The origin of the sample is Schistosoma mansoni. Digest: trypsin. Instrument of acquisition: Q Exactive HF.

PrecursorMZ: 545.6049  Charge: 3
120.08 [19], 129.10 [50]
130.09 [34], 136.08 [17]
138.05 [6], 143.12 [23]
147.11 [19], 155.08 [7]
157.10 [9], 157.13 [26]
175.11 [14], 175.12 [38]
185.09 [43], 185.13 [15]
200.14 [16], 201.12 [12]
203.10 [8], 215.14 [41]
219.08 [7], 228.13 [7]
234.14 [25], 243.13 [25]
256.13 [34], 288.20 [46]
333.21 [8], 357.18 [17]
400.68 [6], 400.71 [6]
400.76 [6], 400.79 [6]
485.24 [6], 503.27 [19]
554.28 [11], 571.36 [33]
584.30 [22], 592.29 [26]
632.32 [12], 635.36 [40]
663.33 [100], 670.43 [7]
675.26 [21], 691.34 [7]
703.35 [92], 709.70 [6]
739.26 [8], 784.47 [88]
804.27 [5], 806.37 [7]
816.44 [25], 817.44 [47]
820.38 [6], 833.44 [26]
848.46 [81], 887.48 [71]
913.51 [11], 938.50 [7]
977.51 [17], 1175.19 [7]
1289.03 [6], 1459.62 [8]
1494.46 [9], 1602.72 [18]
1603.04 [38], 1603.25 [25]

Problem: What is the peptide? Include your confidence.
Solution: QADIGVAM[+15.9949]GIAGSDVSK (99%)

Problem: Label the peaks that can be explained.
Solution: {"129.10": "y1-H2O", "130.09": "y1-NH3", "147.11": "y1", "234.14": "y2", "333.21": "y3", "485.24": "b5", "584.30": "b6", "592.29": "y6", "663.33": "y7", "833.44": "y9"}
Apparently also in the isolation window: LENVTM[+15.9949]VLR, 2+, precursor 545.80. Ions: y1 175.12, b2 243.13, y2 288.20, b3 357.18, y5 635.36, y7 848.46, y8 977.51